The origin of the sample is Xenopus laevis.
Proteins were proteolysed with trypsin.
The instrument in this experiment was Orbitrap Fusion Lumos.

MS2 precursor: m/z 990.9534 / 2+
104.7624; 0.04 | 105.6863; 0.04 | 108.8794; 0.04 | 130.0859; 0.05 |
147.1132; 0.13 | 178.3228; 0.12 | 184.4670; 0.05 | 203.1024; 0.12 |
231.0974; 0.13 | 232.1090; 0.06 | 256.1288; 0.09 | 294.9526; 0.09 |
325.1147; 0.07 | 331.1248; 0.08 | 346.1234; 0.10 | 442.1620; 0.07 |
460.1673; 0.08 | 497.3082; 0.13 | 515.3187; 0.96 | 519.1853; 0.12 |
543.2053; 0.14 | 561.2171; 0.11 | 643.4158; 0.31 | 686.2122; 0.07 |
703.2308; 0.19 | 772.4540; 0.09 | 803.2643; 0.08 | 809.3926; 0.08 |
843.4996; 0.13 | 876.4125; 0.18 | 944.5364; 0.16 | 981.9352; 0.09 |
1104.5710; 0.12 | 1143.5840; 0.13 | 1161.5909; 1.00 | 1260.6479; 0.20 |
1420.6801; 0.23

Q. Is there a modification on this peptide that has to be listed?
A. Yes. On the peptide: carbamidomethylation on C6 and carbamidomethylation on C9.

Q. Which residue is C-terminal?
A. It is lysine (K).

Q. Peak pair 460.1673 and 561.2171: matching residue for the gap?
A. The gap equals 101.0498 and corresponds to threonine (T), which has a residue mass of 101.0477.

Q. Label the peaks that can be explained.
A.
- 147.1132: y1 +K
- 515.3187: y5
- 643.4158: y6 +K
- 772.4540: y7 +E
- 843.4996: y8 +A
- 944.5364: y9 +T
- 1104.5710: y10 +C[Carbamidomethyl]
- 1161.5909: y11 +G
- 1260.6479: y12 +V
- 1420.6801: y13 +C[Carbamidomethyl]
- 231.0974: b2 +TE
- 346.1234: b3 +D
- 460.1673: b4 +N
- 561.2171: b5 +T
- 130.0859: y1-NH3
- 497.3082: y5-H2O
- 1143.5840: y11-H2O
- 809.3926: y15-H2O++
- 442.1620: b4-H2O
- 543.2053: b5-H2O
- 703.2308: b6-H2O
- 203.1024: a2
- 981.9352: parent-H2O++
- 256.1288: internal-PGT
- 331.1248: internal-DNT

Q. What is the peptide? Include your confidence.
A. TEDNTC[Carbamidomethyl]VGC[Carbamidomethyl]TAEKPGTIK
Match probability: 99%

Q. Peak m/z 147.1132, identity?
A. m/z: 147.1132 | Ion: y1 | Description: the last residue (K), charge 1+

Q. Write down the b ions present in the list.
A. b2, b3, b4 and b5.

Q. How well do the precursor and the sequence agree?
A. The error is -0.3 ppm relative to the theoretical m/z of 990.9537.